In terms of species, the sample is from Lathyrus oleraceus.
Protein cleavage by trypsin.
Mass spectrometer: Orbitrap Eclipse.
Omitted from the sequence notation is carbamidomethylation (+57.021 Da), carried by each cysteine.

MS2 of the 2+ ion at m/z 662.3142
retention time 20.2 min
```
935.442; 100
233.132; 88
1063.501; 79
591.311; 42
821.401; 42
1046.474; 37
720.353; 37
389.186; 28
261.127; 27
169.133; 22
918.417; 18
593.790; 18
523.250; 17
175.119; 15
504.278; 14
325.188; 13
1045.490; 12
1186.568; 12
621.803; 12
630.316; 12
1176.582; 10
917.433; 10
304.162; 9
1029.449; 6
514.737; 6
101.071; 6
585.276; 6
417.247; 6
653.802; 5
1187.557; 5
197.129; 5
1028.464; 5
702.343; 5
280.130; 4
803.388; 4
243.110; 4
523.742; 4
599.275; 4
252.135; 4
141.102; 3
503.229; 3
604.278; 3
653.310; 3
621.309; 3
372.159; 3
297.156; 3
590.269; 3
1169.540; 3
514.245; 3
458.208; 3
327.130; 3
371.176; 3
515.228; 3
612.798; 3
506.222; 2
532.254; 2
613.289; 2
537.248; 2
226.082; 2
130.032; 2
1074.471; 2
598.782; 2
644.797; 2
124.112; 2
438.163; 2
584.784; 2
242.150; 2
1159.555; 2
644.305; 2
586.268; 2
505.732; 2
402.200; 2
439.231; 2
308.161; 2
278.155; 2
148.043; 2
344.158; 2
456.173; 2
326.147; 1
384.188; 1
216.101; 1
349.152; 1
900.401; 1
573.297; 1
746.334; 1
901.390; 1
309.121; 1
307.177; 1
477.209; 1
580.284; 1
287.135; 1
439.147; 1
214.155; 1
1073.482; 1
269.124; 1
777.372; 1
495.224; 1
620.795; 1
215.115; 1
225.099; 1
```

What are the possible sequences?
- M[Oxidation]LQNTESSIER 99%

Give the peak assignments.
101.071 = imm. Q, 175.119 = y1, 197.129 = b2-CH4SO, 214.155 = internal LQ-CO, 215.115 = internal QN-CO, 233.132 = a2, 242.150 = internal LQ, 243.110 = internal QN, 261.127 = b2, 287.135 = y2-NH3, 304.162 = y2, 325.188 = b3-CH4SO, 326.147 = internal QNT-H2O, 344.158 = internal QNT, 371.176 = b3-H2O, 372.159 = b3-NH3, 389.186 = b3, 402.200 = y7-H2O^2, 417.247 = y3, 439.231 = b4-CH4SO, 503.229 = b4, 504.278 = y4, 523.250 = y9-H2O^2, 523.742 = y9-NH3^2, 532.254 = y9^2, 573.297 = y5-H2O, 580.284 = y10-NH3^2, 586.268 = b5-H2O, 591.311 = y5, 604.278 = b5, 630.316 = precursor-CH4SO^2, 653.310 = precursor-H2O^2, 653.802 = precursor-NH3^2, 702.343 = y6-H2O, 720.353 = y6, 803.388 = y7-H2O, 821.401 = y7, 917.433 = y8-H2O, 918.417 = y8-NH3, 935.442 = y8, 1045.490 = y9-H2O, 1046.474 = y9-NH3, 1063.501 = y9, 1159.555 = y10-NH3, 1176.582 = y10

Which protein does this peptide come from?
Structural constituent of ribosome (KIW84_055865, A0A9D4WYY3, Pisum sativum), residues 93 to 103.